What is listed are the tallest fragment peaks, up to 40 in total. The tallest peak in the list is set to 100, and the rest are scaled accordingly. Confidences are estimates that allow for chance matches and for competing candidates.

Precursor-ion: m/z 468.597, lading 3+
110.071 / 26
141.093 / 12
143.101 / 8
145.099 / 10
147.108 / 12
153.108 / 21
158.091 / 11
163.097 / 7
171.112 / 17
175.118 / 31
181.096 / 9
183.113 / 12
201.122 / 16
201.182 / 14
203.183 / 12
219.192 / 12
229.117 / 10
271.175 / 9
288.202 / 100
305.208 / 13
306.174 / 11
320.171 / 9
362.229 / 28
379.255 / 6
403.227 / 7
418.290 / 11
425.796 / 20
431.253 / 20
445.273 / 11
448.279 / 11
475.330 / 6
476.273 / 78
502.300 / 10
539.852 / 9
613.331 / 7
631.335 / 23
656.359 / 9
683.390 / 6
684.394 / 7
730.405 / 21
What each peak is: y2 (288.20) | b2 (476.27) | y1 (175.12) | b1 (362.23) | y5 (631.34) | y6 (730.41) | TV internal (201.12) | TV-H2O internal (183.11) | y1-NH3 (158.09) | a2 (448.28) | VE internal (229.12) | y4 (502.30) | b4-H2O (656.36) | y2-NH3 (271.18) | y3 (403.23) | y5-H2O (613.33)
Possible sequences:
1. [+304.2054]-GNPTVEVDLR (0.99)
Chemical formula: C53[13C]7H102N17[15N]O20
Protein match: Enolase (enol-1, A0A0V1F7F2)
Observed mass: 1402.769 Da
Order not fixed by the main ion series: P3-T4

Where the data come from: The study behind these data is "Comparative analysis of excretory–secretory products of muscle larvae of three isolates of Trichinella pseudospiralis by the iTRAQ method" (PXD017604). Species of origin: Trichinella pseudospiralis. The sample: material: excretory-secretory products of muscle larvae; time: muscle larva stage; isolates mixed: USA, Australia, Russia (2 channels each). The peptides come from proteins digested with trypsin. Instrument used: Q Exactive.